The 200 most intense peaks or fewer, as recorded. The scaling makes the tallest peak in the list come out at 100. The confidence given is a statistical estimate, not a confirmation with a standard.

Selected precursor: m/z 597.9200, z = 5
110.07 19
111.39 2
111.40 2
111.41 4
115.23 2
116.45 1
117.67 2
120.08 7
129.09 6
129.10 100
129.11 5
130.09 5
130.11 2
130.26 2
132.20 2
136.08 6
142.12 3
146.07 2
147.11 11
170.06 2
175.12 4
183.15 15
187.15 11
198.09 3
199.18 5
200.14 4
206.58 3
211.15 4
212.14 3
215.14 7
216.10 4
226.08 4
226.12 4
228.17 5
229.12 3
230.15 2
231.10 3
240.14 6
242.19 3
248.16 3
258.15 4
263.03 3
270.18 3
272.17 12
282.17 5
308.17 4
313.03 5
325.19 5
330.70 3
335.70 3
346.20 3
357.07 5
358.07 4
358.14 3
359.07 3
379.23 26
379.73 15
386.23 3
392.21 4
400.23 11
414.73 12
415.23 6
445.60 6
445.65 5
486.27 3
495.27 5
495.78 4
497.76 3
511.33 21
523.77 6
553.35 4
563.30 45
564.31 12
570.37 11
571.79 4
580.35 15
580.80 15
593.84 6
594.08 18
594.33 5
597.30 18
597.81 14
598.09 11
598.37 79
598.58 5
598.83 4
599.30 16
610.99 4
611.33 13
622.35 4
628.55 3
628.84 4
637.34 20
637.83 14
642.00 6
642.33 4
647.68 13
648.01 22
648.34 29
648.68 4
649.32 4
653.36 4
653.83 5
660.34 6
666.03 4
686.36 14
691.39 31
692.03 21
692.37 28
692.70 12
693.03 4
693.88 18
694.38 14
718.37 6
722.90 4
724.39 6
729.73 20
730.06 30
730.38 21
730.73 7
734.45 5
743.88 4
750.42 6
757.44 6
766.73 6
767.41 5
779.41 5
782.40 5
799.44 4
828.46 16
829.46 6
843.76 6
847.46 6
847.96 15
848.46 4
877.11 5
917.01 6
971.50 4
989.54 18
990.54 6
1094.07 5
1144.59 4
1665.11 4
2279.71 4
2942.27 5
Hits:
  VKLTNNELDQHGHIILNSMHKYQPR - 99%
Formula: C130H209N41O38S; Calculated monoisotopic mass: 2984.5403 Da; Mass error: +7.8 ppm; Share of listed intensity explained: 32%; Protein's organism: Homo sapiens; Measured neutral mass: 2984.564 Da
Peak identities: 110.07 immonium H, 136.08 immonium Y, 175.12 y1, 211.15 b2-NH3, 228.17 b2, 272.17 y2, 308.17 int GHI, 335.70 b6^2+, 346.20 y5^2+, 358.14 int NNE, 400.23 y3, 414.73 y6^2+, 415.23 y6^2+ isotope, 523.77 y8^2+, 563.30 y4, 571.79 y9-H2O^2+, 580.80 y9^2+, 610.99 y15^3+, 637.34 y10^2+, 653.36 b6-NH3, 691.39 y5, 692.03 y17^3+, 692.37 y17^3+ isotope, 693.88 y11^2+, 694.38 y11^2+ isotope, 729.73 y18^3+, 730.06 y18^3+ isotope, 743.88 b13^2+, 750.42 y12^2+, 782.40 b7-NH3, 799.44 b7, 828.46 y6, 829.46 y6 isotope, 847.46 y14^2+, 847.96 b15-H2O^2+, 848.46 b15-H2O^2+ isotope, 971.50 y16-NH3^2+, 1094.07 y18^2+

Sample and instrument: The specimen is from Homo sapiens. Digest: trypsin. The technique used to fragment the peptides was HCD.